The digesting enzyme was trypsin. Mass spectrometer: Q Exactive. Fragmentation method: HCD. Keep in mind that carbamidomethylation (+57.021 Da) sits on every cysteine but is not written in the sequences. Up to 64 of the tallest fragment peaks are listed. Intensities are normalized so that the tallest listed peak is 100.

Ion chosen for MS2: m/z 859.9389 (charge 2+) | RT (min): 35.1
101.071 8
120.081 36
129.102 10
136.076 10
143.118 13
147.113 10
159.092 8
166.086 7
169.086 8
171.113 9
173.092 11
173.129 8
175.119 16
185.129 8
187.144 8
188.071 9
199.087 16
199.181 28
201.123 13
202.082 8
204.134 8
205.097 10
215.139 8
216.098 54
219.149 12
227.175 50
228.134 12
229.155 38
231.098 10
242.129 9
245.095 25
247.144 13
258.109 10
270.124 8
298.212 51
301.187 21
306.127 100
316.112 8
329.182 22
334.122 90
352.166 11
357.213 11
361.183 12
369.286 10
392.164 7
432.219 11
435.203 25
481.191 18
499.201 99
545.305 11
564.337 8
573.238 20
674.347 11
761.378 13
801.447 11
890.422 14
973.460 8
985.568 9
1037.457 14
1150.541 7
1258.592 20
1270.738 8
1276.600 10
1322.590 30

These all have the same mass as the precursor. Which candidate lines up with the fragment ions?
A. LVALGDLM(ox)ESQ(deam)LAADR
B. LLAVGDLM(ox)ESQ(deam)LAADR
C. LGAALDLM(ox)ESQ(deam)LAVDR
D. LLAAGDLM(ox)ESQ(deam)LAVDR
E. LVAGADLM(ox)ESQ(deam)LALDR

It's B: LLAVGDLM(ox)ESQ(deam)LAADR. How many b and y ions does each candidate match? 10 for A, 12 for B, 2 for C, 3 for D and 1 for E.

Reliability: very high, 99%
Explained peaks: 175.119 y1, 199.181 a2, 227.175 b2, 228.134 internal AVG, 258.109 internal AAD, 298.212 b3, 361.183 y3, 432.219 y4, 545.305 y5, 674.347 y6, 761.378 y7, 890.422 y8, 973.460 y9-CH4SO, 1037.457 y9, 1150.541 y10, 1258.592 y12-CH4SO, 1322.590 y12